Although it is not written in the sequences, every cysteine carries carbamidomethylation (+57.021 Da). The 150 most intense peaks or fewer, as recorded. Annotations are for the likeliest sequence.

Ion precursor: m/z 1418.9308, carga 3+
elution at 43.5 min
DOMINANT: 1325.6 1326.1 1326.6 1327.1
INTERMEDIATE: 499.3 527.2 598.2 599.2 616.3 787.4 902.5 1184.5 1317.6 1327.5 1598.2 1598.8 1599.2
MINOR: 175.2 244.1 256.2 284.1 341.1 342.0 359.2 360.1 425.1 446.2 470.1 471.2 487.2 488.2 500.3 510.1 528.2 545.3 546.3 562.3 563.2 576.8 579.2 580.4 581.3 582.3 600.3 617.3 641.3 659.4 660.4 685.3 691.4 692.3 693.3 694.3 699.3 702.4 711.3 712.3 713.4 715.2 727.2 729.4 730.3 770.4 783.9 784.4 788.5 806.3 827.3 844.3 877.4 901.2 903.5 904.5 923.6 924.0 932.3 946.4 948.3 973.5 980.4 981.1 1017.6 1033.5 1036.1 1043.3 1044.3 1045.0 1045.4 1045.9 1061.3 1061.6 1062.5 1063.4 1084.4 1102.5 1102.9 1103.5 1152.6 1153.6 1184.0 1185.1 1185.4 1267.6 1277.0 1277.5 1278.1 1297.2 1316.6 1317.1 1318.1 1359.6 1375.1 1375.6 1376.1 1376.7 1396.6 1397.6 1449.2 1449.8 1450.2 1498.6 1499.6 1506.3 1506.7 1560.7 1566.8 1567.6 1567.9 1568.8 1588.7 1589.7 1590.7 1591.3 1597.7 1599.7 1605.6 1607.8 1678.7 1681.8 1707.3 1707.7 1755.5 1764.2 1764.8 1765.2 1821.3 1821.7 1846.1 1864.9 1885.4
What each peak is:
y1 +R	175.2
y4 +PNL	499.3
y5 +C	659.4
y6 +Q	787.4
y7 +D	902.5
y9 +HI	1152.6
y10 +D	1267.6
y11 +E	1396.6
y13 +GI	1566.8
y14 +D	1681.8
y18 2+	1102.5
y19 2+ +Y	1184.0
y20 2+ +W	1277.0
y21 2+ +P	1325.6
y22 2+ +V	1375.1
y26 2+	1598.2
b3 +EDN	359.2
b4 +E	488.2
b5 +G	545.3
b6 +A	616.3
b7 +I	729.4
b8 +D	844.3
b13	1359.6
b14 +F	1506.7
b15 +V	1605.6
y6-NH3	770.4
b3-H2O	341.1
b5-H2O	527.2
b6-H2O	598.2
b6-NH3	599.2
b7-NH3	712.3
b8-NH3	827.3
b10-NH3	1044.3
y4 iso1	500.3
b5 iso1	546.3
b6-NH3 iso1	600.3
b6 iso1	617.3
b7-NH3 iso1	713.4
b7 iso1	730.3
y6 iso1	788.5
y7 iso1	903.5
y9 iso1	1153.6
y11 iso1	1397.6
What it could be:
1) EDNEGAIDGCPSNFVPWYDEDYDGIEDHIDQCPNLR (0.99)
Chemical formula: C181H256N48O68S2
Calculated monoisotopic mass: 4253.7491 Da
Precursor mass error: +5.0 ppm
Intensity explained: 30%
Cleavages seen: 23 of 35
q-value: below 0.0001
Taxon: Nitrosopumilus maritimus
Observed mass: 4253.771 Da
Stretches of unproven order: E1-N3, G9-C10, P11-N13, D19-Y22, G24-I25, H28-I29, P33-L35

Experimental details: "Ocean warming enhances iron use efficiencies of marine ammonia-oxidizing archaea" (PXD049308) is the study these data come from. Source organism: Nitrosopumilus maritimus SCM1. Experimental condition: strain: SCM1; material: whole cells; medium: trace metal clean medium with 1 mM ammonia. Proteins were digested with trypsin. For these measurements the instrument was Orbitrap Fusion. Expect fragment mass errors of up to 0.5 m/z.